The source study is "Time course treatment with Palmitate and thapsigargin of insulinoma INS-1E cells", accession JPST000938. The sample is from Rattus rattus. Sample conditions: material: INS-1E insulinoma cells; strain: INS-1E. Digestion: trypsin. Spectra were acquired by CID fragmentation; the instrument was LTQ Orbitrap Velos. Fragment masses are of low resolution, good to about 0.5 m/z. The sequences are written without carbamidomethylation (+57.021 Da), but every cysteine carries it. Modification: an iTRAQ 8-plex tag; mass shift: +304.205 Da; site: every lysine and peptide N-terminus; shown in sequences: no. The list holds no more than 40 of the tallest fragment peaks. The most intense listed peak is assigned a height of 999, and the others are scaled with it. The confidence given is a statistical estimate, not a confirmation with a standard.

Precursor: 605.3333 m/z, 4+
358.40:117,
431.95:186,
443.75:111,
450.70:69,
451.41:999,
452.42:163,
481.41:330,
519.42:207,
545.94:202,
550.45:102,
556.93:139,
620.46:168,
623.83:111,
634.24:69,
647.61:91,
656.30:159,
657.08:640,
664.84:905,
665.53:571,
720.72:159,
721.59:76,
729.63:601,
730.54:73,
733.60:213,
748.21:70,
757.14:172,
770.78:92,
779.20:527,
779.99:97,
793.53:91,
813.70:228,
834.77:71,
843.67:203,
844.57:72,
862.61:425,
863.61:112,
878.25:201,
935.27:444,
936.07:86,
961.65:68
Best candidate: TITLEVEPSDTIENVK plus a sodium ion in place of a proton (+21.982 Da), site not determined (90%)
Fragment matches: 431.95 b5(2+) | 451.41 y1 | 452.42 y1 M+1 | 481.41 b6(2+) | 519.42 b2 | 545.94 b7(2+) | 550.45 y2 | 620.46 b3 | 664.84 y9(2+) | 729.63 y10(2+) | 733.60 b4 | 748.21 b11-H2O(2+) | 757.14 b11(2+) | 779.20 y11(2+) | 793.53 y4 | 813.70 b12(2+) | 843.67 y12(2+) | 862.61 b5 | 863.61 b5 M+1 | 878.25 b13(2+) | 935.27 b14(2+) | 961.65 b6